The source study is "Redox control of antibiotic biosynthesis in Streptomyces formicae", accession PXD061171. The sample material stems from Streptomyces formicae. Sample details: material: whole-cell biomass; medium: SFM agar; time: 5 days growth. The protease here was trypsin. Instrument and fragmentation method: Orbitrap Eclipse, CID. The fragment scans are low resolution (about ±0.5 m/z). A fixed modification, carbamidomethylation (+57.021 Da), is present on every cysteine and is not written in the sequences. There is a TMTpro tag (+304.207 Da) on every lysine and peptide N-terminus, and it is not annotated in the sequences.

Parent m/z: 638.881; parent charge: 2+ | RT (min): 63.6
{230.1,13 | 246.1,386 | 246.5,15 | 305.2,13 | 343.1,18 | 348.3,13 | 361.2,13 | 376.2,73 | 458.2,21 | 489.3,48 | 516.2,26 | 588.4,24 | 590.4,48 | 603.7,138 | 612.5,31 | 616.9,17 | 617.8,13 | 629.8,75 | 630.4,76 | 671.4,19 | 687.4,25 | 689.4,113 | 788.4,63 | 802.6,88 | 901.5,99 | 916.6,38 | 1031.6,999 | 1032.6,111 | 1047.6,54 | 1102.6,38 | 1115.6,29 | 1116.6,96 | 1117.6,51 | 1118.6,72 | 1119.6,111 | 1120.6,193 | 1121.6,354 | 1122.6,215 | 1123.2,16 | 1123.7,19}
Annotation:
246.1 → y2
348.3 → a1
361.2 → y3
376.2 → b1
458.2 → y4-NH3
489.3 → b2
588.4 → y5
590.4 → b3
629.8 → precursor-H2O++
671.4 → b4-H2O
687.4 → y6
689.4 → b4
788.4 → y7
802.6 → b5
901.5 → y8
916.6 → b6
1031.6 → b7
1032.6 → b7 iso1
1102.6 → b8
Proposed sequence: ALTVINDAR (confidence 99%)
PTMs: only the fixed ones
Calculated monoisotopic mass: 1275.7471 Da
Bonds covered: 8 of 8
Protein: Transcriptional regulator, PadR family (KY5_1097c, A0A291Q3Q1)
Residues: 108-116
Neutral mass: 1275.747 Da
Residues the ladder does not order: none